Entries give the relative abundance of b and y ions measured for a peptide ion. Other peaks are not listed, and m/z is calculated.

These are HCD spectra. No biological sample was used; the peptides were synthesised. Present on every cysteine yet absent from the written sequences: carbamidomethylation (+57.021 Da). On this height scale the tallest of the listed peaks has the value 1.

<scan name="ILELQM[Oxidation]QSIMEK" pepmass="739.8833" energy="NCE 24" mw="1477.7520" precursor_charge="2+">
<peak_list>
<p productMz="147.113" intensity="0.250" label="y1+"/>
<p productMz="227.175" intensity="1.000" label="b2+"/>
<p productMz="276.155" intensity="0.341" label="y2+"/>
<p productMz="356.218" intensity="0.932" label="b3+"/>
<p productMz="407.196" intensity="0.727" label="y3+"/>
<p productMz="469.302" intensity="0.250" label="b4+"/>
<p productMz="505.736" intensity="0.159" label="y8++"/>
<p productMz="520.280" intensity="0.205" label="y4+"/>
<p productMz="562.278" intensity="0.364" label="y9++"/>
<p productMz="597.361" intensity="0.159" label="b5+"/>
<p productMz="607.312" intensity="0.341" label="y5+"/>
<p productMz="626.799" intensity="0.523" label="y10++"/>
<p productMz="683.341" intensity="0.477" label="y11++"/>
<p productMz="735.371" intensity="0.341" label="y6+"/>
<p productMz="744.396" intensity="0.091" label="b6+"/>
<p productMz="872.455" intensity="0.114" label="b7+"/>
<p productMz="882.406" intensity="0.750" label="y7+"/>
<p productMz="959.487" intensity="0.091" label="b8+"/>
<p productMz="1010.465" intensity="0.886" label="y8+"/>
<p productMz="1072.571" intensity="0.136" label="b9+"/>
<p productMz="1123.549" intensity="0.864" label="y9+"/>
<p productMz="1203.611" intensity="0.091" label="b10+"/>
<p productMz="1252.591" intensity="0.932" label="y10+"/>
<p productMz="1332.654" intensity="0.068" label="b11+"/>
<p productMz="1365.675" intensity="0.068" label="y11+"/>
</peak_list>
</scan>

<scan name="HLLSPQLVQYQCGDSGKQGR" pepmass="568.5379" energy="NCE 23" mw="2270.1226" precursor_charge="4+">
<peak_list>
<p productMz="251.150" intensity="0.010" label="b2+"/>
<p productMz="316.677" intensity="0.010" label="y6++"/>
<p productMz="338.692" intensity="0.200" label="b6++"/>
<p productMz="395.235" intensity="0.330" label="b7++"/>
<p productMz="402.702" intensity="0.030" label="y8++"/>
<p productMz="419.188" intensity="0.030" label="y11+++"/>
<p productMz="444.769" intensity="0.160" label="b8++"/>
<p productMz="451.266" intensity="0.080" label="b4+"/>
<p productMz="461.874" intensity="0.070" label="y12+++"/>
<p productMz="482.717" intensity="0.090" label="y9++"/>
<p productMz="494.897" intensity="0.110" label="y13+++"/>
<p productMz="532.591" intensity="0.030" label="y14+++"/>
<p productMz="546.746" intensity="0.170" label="y10++"/>
<p productMz="590.330" intensity="0.010" label="b10++"/>
<p productMz="607.628" intensity="0.030" label="y16+++"/>
<p productMz="628.278" intensity="0.540" label="y11++"/>
<p productMz="632.347" intensity="0.030" label="y6+"/>
<p productMz="676.378" intensity="0.460" label="b6+"/>
<p productMz="680.670" intensity="0.030" label="b18+++"/>
<p productMz="692.307" intensity="1.000" label="y12++"/>
<p productMz="741.841" intensity="0.430" label="y13++"/>
<p productMz="789.462" intensity="0.380" label="b7+"/>
<p productMz="798.383" intensity="0.180" label="y14++"/>
<p productMz="804.396" intensity="0.020" label="y8+"/>
<p productMz="888.530" intensity="0.080" label="b8+"/>
<p productMz="964.427" intensity="0.030" label="y9+"/>
<p productMz="1016.589" intensity="0.030" label="b9+"/>
</peak_list>
</scan>

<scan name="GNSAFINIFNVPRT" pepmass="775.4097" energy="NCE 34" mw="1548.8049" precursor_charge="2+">
<peak_list>
<p productMz="120.066" intensity="0.010" label="y1+"/>
<p productMz="172.072" intensity="0.170" label="b2+"/>
<p productMz="259.104" intensity="0.200" label="b3+"/>
<p productMz="276.167" intensity="0.030" label="y2+"/>
<p productMz="330.141" intensity="0.120" label="b4+"/>
<p productMz="373.219" intensity="0.670" label="y3+"/>
<p productMz="472.288" intensity="0.170" label="y4+"/>
<p productMz="477.209" intensity="0.070" label="b5+"/>
<p productMz="586.331" intensity="0.270" label="y5+"/>
<p productMz="590.293" intensity="0.020" label="b6+"/>
<p productMz="733.399" intensity="0.680" label="y6+"/>
<p productMz="817.420" intensity="0.020" label="b8+"/>
<p productMz="846.483" intensity="0.270" label="y7+"/>
<p productMz="960.526" intensity="1.000" label="y8+"/>
<p productMz="1073.610" intensity="0.630" label="y9+"/>
<p productMz="1220.679" intensity="0.440" label="y10+"/>
<p productMz="1291.716" intensity="0.090" label="y11+"/>
<p productMz="1378.748" intensity="0.040" label="y12+"/>
</peak_list>
</scan>